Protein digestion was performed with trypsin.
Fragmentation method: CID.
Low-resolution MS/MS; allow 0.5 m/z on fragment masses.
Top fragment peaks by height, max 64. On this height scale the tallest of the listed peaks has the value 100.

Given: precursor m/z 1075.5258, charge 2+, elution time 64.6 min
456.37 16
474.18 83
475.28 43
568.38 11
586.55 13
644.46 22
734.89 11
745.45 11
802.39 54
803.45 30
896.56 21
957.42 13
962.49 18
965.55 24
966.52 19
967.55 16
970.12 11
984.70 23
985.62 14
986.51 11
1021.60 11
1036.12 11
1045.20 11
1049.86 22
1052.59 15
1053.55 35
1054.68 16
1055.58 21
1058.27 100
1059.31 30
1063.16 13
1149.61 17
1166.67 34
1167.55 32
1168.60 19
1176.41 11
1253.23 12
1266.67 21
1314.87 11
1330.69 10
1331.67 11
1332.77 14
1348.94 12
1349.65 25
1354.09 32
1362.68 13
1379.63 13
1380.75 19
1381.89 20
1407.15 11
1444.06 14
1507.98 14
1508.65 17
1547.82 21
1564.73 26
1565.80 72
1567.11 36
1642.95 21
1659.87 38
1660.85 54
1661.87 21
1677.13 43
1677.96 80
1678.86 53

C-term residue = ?
K, lysine.

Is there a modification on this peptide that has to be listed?
Nope.

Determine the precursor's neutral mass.
Taking the proton mass 1.00728 off the m/z and then multiplying by 2 gives 2149.037 Da.

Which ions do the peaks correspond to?
m/z 474.18: y4
m/z 644.46: y6 +GL
m/z 745.45: y7 +T
m/z 802.39: y8 +G
m/z 965.55: y9 +Y
m/z 1052.59: y10 +S
m/z 1166.67: y11 +N
m/z 1379.63: y13 +NV
m/z 1507.98: y14 +Q
m/z 1564.73: y15 +G
m/z 1677.96: y16 +L
m/z 586.55: b5
m/z 984.70: b9
m/z 1348.94: b12 +NSY
m/z 1677.13: b16
m/z 1149.61: y11-17
m/z 1362.68: y13-17
m/z 1547.82: y15-17
m/z 568.38: b5-18
m/z 1330.69: b12-18
m/z 1331.67: b12-17
m/z 456.37: y4-18 or b4-17
m/z 803.45: y8 M+1
m/z 966.52: y9 M+1
m/z 985.62: b9 M+1
m/z 1678.86: y16 M+1

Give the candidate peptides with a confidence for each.
1) EVMLLGQNVNSYGTGLPDDK [secure]